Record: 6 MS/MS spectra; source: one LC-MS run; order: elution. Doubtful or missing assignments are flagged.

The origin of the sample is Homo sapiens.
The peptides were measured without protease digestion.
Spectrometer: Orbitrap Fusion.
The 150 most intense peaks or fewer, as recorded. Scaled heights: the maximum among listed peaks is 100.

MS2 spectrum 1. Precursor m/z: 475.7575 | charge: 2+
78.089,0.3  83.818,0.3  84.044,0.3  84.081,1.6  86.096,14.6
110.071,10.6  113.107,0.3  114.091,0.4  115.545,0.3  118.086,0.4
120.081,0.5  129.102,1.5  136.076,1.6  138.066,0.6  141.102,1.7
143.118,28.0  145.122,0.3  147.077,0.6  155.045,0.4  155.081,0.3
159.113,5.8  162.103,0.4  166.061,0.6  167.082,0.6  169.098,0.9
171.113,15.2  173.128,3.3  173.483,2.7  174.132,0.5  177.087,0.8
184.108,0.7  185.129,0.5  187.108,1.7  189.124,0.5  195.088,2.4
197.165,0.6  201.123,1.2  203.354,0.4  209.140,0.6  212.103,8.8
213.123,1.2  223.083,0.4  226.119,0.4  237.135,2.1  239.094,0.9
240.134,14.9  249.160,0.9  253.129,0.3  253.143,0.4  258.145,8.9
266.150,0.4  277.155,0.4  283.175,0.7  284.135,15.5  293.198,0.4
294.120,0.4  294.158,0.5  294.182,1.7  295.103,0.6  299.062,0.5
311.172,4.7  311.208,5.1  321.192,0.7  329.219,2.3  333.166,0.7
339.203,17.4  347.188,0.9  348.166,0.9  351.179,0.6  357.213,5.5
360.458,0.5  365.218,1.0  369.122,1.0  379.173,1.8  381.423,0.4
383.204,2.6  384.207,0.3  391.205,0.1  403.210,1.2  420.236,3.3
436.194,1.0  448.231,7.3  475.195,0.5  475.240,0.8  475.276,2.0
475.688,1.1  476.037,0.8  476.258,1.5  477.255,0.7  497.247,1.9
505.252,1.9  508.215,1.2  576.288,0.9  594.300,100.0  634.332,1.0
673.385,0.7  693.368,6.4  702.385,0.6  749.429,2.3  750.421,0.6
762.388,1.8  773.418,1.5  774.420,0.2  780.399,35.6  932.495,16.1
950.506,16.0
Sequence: GLSVPNVHGA
ID confidence: near certain
Alternatives: none close
Matched peaks: Imm-L/I at 86.096; Imm-H at 110.071; a2 at 143.118; y2 at 147.077; int. SV-CO at 159.113; int. SV-H2O at 169.098; b2 at 171.113; int. LS-CO at 173.128; int. LS-CO isotope at 174.132; int. PN-CO at 184.108; int. SV at 187.108; int. HG at 195.088; int. LS at 201.123; int. VH-CO at 209.140; int. PN at 212.103; int. VH at 237.135; b3-H2O at 240.134; b3 at 258.145; y3 at 284.135; int. VHG at 294.158; int. VPN at 311.172; a4 at 329.219; b4-H2O at 339.203; y7(2+) at 347.188; int. NVH at 351.179; b4 at 357.213; y4 at 383.204; y4 isotope at 384.207; int. PNVH at 448.231; y5 at 497.247; int. PNVHG at 505.252; y6 at 594.300; y7 at 693.368; y8-H2O at 762.388; y8 at 780.399; prec at 950.506

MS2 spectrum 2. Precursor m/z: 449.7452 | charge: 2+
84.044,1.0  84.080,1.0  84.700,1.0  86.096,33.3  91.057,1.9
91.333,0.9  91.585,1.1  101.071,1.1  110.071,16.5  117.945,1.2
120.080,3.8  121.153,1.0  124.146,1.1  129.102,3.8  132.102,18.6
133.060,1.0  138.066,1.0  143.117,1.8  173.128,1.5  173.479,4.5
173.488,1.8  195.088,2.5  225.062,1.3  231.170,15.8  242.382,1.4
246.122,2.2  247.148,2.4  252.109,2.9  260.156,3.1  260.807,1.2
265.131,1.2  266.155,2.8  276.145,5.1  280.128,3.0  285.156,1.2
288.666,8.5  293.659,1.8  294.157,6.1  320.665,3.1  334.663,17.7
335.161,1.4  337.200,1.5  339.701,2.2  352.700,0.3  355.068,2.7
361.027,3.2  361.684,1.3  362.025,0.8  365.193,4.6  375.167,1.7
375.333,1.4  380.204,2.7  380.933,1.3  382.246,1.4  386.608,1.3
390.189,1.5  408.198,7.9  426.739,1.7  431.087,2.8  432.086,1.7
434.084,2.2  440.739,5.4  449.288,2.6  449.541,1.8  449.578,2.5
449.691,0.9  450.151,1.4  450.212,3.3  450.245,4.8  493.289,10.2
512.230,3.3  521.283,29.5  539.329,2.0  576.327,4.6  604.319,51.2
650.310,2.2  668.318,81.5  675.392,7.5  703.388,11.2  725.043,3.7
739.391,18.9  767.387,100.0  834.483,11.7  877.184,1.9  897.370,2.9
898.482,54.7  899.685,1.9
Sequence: GVHGGLM(+15.99)VL
ID confidence: near certain
Alternatives: none close
Matched peaks: Imm-L/I at 86.096; Imm-H at 110.071; a2 at 129.102; y1 at 132.102; int. HG at 195.088; y2 at 231.170; int. HGG at 252.109; b3-H2O at 276.145; b3 at 294.157; b7(2+) at 334.663; b7(2+) isotope at 335.161; int. HGGL at 365.193; int. GGLM(+15.99) at 375.167; a5 at 380.204; b5-H2O at 390.189; b5 at 408.198; prec-H2O(2+) at 440.739; a6 at 493.289; b6 at 521.283; b7-CH4SO at 604.319; b7-H2O at 650.310; b7 at 668.318; b8-CH4SO at 703.388; a8 at 739.391; b8 at 767.387; prec at 898.482

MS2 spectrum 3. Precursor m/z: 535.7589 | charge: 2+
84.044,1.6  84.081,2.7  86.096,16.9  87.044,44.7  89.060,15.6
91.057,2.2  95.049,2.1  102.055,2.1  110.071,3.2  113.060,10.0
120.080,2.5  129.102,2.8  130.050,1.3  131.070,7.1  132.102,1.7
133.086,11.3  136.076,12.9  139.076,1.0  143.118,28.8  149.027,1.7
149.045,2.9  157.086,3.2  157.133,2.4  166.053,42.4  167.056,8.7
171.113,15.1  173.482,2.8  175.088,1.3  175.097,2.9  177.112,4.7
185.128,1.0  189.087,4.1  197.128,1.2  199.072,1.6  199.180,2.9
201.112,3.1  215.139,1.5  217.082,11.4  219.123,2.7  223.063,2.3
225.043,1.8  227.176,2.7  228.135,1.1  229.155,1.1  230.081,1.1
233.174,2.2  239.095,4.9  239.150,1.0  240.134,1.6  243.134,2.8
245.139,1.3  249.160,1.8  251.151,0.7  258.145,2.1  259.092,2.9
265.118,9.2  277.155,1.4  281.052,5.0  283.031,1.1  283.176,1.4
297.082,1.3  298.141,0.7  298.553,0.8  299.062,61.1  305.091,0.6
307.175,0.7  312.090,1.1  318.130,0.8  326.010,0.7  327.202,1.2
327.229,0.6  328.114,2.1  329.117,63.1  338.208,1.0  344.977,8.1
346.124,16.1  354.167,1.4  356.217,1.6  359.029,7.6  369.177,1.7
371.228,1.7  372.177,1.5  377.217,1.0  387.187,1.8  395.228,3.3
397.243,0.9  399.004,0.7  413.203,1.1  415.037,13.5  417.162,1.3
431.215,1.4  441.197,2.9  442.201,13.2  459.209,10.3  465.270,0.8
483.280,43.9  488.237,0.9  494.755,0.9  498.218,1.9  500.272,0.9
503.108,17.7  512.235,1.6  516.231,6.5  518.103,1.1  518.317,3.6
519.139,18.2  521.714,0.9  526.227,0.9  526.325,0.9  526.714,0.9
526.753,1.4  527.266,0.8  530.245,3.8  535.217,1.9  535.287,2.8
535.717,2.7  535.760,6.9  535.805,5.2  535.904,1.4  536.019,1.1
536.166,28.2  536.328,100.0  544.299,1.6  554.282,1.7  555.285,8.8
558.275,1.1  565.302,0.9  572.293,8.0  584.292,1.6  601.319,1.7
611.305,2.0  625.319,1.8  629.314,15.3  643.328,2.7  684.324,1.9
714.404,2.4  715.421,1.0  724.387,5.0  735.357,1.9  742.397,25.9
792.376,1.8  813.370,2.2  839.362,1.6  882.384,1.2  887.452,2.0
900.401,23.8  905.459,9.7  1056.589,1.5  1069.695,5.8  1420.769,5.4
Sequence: AVSEELIYM(+15.99)
ID confidence: near certain
Alternatives: none close
Matched peaks: Imm-E-H2O at 84.044; Imm-L/I at 86.096; Imm-E at 102.055; Imm-Y at 136.076; a2 at 143.118; y1 at 166.053; y1 isotope at 167.056; b2 at 171.113; b3-H2O at 240.134; b3 at 258.145; y2-CH4SO at 265.118; int. SEE-H2O at 328.114; y2 at 329.117; int. ELI-H2O at 338.208; int. SEE at 346.124; int. EEL-H2O at 354.167; int. ELI at 356.217; b4-H2O at 369.177; int. EEL at 372.177; b4 at 387.187; y3 at 442.201; int. SEEL at 459.209; a5 at 488.237; b5-H2O at 498.218; b5 at 516.231; prec-H2O(2+) at 526.753; prec(2+) at 535.760; y4 at 555.285; a6 at 601.319; b6-H2O at 611.305; b6 at 629.314; y5 at 684.324; a7 at 714.404; b7-H2O at 724.387; b7 at 742.397; y6 at 813.370; y7-H2O at 882.384; b8-H2O at 887.452; y7 at 900.401; b8 at 905.459

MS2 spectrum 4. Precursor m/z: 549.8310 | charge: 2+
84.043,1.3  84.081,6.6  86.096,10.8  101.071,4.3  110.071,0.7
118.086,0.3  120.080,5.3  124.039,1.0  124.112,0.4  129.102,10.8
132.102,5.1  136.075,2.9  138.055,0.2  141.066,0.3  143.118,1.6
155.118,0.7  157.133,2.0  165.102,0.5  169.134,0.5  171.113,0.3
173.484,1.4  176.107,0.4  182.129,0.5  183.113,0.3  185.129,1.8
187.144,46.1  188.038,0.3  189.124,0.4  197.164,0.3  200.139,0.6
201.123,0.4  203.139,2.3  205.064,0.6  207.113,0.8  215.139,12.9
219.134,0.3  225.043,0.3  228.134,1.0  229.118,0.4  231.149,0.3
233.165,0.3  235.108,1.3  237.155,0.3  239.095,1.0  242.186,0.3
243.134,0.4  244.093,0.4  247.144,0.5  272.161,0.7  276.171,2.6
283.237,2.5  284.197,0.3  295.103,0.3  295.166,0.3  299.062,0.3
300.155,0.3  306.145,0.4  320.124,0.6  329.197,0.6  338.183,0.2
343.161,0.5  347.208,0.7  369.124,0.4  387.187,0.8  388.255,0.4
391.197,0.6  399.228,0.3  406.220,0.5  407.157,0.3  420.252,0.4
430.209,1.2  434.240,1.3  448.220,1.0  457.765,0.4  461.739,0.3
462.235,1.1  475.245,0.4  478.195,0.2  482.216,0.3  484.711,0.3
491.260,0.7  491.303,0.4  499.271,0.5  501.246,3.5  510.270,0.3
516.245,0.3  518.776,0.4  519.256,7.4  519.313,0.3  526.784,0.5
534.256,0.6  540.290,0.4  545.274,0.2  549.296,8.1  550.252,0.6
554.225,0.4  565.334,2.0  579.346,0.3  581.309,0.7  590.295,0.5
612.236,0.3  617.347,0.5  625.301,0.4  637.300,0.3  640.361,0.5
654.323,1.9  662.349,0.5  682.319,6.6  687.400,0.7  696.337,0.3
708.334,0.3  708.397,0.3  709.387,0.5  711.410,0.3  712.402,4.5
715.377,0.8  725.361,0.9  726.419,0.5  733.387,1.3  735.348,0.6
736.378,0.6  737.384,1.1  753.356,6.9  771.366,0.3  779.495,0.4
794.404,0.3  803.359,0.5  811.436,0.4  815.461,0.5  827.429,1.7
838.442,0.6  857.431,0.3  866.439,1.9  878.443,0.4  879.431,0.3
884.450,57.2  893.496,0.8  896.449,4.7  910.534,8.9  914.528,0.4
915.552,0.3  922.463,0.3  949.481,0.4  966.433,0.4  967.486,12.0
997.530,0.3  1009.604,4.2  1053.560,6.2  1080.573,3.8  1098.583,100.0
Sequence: ALVQDLAKAVA
ID confidence: toss-up
Alternatives: none close
Matched peaks: Imm-Q-NH3 at 84.043; Imm-K-NH3 at 84.081; Imm-L/I at 86.096; Imm-Q at 101.071; a2 at 157.133; y2-H2O at 171.113; b2 at 185.129; y2 at 189.124; b3 at 284.197; y4 at 388.255; y8-H2O(2+) at 399.228; b8(2+) at 420.252; y9(2+) at 457.765; b6 at 640.361; y7 at 687.400; b7 at 711.410; y8 at 815.461; b9-NH3 at 893.496; b9 at 910.534; y9 at 914.528; b10 at 1009.604
Likely also present: TIGDFKAYAL, charge 2, m/z 549.80; its peaks: y1 at 132.102; y2 at 203.139; b2 at 215.139; b3 at 272.161; b4 at 387.187; b5 at 534.256; y5 at 565.334; b6 at 662.349; y6 at 712.402; b7 at 733.387; y7 at 827.429; y8 at 884.450; b8 at 896.449; b9 at 967.486; y9 at 997.530

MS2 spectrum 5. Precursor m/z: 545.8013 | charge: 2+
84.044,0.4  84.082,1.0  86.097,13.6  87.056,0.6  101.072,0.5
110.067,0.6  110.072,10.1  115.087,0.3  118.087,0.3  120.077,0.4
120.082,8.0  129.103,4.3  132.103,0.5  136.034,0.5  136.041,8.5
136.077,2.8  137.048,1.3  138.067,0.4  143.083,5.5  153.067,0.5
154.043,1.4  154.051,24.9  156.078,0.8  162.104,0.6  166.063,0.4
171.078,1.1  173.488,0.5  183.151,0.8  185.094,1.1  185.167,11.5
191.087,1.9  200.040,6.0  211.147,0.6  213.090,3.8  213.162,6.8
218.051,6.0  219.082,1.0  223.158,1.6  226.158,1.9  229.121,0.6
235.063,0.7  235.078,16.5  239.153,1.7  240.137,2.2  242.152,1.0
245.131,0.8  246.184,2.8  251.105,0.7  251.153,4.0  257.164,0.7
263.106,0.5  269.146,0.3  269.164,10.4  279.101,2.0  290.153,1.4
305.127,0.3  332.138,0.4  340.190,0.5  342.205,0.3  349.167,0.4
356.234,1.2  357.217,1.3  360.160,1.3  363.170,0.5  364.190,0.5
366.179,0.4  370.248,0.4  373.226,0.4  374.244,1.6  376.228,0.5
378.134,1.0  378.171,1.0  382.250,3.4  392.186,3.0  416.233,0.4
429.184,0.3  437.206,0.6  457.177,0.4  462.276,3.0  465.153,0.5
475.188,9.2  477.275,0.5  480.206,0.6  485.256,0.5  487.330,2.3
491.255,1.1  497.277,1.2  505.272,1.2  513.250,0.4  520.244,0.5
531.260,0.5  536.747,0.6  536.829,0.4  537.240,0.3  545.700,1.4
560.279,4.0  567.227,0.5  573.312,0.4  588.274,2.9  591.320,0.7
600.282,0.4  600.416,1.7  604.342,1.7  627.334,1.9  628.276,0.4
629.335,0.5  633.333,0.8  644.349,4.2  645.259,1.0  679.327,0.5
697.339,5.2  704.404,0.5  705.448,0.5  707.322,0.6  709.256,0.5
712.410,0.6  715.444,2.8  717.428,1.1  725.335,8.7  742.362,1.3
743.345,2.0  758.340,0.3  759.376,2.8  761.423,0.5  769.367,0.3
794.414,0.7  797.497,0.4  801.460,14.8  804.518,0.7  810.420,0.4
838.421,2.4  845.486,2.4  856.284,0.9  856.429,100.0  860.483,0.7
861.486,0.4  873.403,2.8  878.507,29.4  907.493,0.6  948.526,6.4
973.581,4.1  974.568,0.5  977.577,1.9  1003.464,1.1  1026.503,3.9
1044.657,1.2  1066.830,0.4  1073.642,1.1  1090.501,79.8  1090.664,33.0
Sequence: AAFPLEPKFA
ID confidence: likely
Alternatives: none close
Matched peaks: Imm-E-H2O at 84.044; Imm-K-NH3 at 84.082; Imm-L/I at 86.097; a2 at 115.087; Imm-F at 120.082; b2 at 143.083; b3 at 290.153; y4 at 462.276; y5-H2O at 573.312; y5 at 591.320; b6 at 629.335; y6 at 704.404; y7 at 801.460; y8 at 948.526
Likely also present: LVYDIIQKV, charge 2, m/z 545.83; its peaks: y1 at 118.087; b2 at 213.162; y2 at 246.184; y3 at 374.244; b3 at 376.228; y4 at 487.330; b4 at 491.255; y5 at 600.416; b5 at 604.342; y6 at 715.444; b6 at 717.428; b7 at 845.486; y7 at 878.507; b8 at 973.581; y8 at 977.577

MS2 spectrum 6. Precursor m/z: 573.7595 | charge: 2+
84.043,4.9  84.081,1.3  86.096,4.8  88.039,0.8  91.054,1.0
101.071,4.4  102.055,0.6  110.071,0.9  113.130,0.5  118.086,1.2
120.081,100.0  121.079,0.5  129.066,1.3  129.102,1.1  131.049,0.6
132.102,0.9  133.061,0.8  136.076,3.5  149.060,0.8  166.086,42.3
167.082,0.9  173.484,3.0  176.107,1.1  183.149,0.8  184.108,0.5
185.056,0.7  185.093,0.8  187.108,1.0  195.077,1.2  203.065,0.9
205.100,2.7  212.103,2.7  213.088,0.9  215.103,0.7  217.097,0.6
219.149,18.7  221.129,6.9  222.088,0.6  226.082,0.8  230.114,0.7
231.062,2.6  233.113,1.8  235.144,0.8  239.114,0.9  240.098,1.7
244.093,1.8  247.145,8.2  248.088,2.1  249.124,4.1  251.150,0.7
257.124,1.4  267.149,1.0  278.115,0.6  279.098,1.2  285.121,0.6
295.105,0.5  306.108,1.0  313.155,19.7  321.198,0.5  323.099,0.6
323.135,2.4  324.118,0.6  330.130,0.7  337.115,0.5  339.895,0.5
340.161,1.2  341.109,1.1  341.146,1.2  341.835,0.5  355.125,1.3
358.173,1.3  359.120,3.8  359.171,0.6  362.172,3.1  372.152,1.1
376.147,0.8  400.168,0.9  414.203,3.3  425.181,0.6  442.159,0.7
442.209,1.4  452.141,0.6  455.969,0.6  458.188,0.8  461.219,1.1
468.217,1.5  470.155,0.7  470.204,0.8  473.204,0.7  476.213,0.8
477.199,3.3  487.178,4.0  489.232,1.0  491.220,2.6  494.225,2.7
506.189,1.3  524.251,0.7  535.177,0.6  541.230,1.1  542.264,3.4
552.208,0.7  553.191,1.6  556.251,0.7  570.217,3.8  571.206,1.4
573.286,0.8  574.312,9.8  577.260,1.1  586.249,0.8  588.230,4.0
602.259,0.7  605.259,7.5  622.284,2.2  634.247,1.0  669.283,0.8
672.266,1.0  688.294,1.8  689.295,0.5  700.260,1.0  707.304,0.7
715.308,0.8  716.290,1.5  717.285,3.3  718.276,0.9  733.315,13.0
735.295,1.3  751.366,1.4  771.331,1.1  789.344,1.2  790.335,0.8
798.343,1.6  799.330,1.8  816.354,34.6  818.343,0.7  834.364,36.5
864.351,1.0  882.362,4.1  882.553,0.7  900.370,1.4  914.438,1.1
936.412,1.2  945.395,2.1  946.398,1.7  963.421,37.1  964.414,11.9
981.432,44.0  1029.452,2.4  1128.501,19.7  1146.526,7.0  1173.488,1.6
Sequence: FVDDQQTFF
ID confidence: near certain
Alternatives: none close
Matched peaks: Imm-Q-NH3 at 84.043; Imm-D at 88.039; Imm-Q at 101.071; Imm-F at 120.081; y1 at 166.086; int. VD-CO at 187.108; int. DD-CO at 203.065; int. QT-H2O at 212.103; int. VD at 215.103; a2 at 219.149; int. TF-CO at 221.129; int. QT at 230.114; int. DD at 231.062; int. DQ at 244.093; b2 at 247.145; int. TF at 249.124; int. QQ at 257.124; y2 at 313.155; int. VDD at 330.130; int. QQT-H2O at 340.161; int. QQT at 358.173; int. DDQ at 359.120; b3 at 362.172; int. DQQ at 372.152; y3 at 414.203; int. VDDQ at 458.188; b4 at 477.199; int. DDQQ at 487.178; y4-H2O at 524.251; y4 at 542.264; a5 at 577.260; b5-NH3 at 588.230; b5 at 605.259; b6-H2O at 715.308; b6-NH3 at 716.290; b6 at 733.315; b7-H2O at 816.354; b7 at 834.364; y7-H2O at 882.362; y7 at 900.370; b8-H2O at 963.421; b8 at 981.432